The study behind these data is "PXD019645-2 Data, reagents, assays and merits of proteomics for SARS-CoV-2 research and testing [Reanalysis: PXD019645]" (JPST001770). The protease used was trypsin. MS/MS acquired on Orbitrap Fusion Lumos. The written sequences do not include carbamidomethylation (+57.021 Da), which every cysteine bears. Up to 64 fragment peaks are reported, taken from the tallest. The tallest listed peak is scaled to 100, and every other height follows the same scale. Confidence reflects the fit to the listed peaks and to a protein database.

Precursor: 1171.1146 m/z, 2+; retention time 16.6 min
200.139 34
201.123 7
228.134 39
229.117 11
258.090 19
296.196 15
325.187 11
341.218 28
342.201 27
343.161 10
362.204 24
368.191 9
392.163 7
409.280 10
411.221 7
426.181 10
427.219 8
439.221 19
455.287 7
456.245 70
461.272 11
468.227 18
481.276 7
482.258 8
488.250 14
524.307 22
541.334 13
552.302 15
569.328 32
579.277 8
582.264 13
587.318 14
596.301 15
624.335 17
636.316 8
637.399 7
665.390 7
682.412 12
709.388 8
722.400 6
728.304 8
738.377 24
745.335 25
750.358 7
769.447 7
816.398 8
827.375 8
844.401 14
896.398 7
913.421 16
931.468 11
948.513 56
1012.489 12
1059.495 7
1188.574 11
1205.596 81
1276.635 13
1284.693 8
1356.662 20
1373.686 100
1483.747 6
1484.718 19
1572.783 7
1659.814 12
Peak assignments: 362.204 y(3) | 461.272 y(4) | 624.335 y(5) | 738.377 y(6) | 948.513 y(8) | 1205.596 y(10) | 1276.635 y(11) | 1373.686 y(12) | 1572.783 y(14) | 1659.814 y(15) | 228.134 b(2) | 341.218 b(3) | 456.245 b(4) | 569.328 b(5) | 682.412 b(6) | 769.447 b(7) | 1188.574 y(10)-NH3 | 1356.662 y(12)-NH3 | 1483.747 y(13)-H2O | 1484.718 y(13)-NH3 | 439.221 b(4)-NH3 | 552.302 b(5)-NH3 | 665.390 b(6)-NH3 | 200.139 a(2) | 541.334 a(5) | 201.123 int(LS) | 229.117 int(LD) | 258.090 int(PC) | 325.187 int(PLN) | 342.201 int(LLD) | 368.191 int(AQPA) | 426.181 int(PAPC) | 455.287 int(LLDL) | 468.227 int(PCPL) | 488.250 int(PLNY) | 587.318 int(PLNYV) | 636.316 int(PAPCPL) | 745.335 int(PCPLNY)
Match: NLLDLLSAQPAPCPLNYVSQK, 99%
PTMs: only the fixed ones
Formula: C104H169N27O32S
Bonds covered: 14 of 20
Precursor neutral mass: 2340.215 Da
Residues whose order the peaks leave open: N1-L2, A8-Q9, P12-C13, P14-L15, S19-K21